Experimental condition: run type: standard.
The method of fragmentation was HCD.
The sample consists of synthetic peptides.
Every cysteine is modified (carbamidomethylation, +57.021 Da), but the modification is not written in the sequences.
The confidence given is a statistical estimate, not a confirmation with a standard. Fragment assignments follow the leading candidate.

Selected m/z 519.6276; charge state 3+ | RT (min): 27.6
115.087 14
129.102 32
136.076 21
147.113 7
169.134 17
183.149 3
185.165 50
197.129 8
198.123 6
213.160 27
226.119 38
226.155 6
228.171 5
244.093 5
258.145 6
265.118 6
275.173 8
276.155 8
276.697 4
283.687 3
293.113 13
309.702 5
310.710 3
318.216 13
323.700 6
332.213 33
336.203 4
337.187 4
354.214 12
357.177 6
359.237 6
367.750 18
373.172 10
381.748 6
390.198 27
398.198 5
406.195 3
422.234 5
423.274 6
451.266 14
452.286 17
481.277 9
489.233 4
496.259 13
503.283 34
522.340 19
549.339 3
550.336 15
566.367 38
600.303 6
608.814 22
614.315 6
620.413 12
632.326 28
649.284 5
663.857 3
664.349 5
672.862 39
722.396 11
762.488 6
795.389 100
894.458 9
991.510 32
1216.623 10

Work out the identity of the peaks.
147.113: y1, 276.155: y2, 390.198: y3, 503.283: y4, 632.326: y5, 795.389: y6, 398.198: y6^2+, 894.458: y7, 991.510: y8, 496.259: y8^2+, 1216.623: y10, 608.814: y10^2+, 672.862: y11^2+, 722.396: y12^2+, 213.160: b2, 566.367: b5, 283.687: b5^2+, 332.213: b6^2+, 762.488: b7, 381.748: b7^2+, 129.102: y1-H2O, 258.145: y2-H2O, 373.172: y3-NH3, 614.315: y5-H2O, 600.303: y10-NH3^2+, 663.857: y11-H2O^2+, 664.349: y11-NH3^2+, 549.339: b5-NH3, 275.173: b5-NH3^2+, 323.700: b6-NH3^2+, 185.165: a2, 169.134: PV-CO internal, 197.129: PV internal, 198.123: PQ-CO internal, 226.119: PQ internal, 226.155: KP internal, 228.171: VK internal, 244.093: NE internal, 265.118: YE-CO internal, 293.113: YE internal, 354.214: KPQ internal, 357.177: EIN internal, 406.195: YEI internal, 451.266: KPQP internal, 489.233: PVYE internal, 136.076: immonium Y

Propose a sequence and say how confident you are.
IVKPQPVYEINEK (confidence 99%)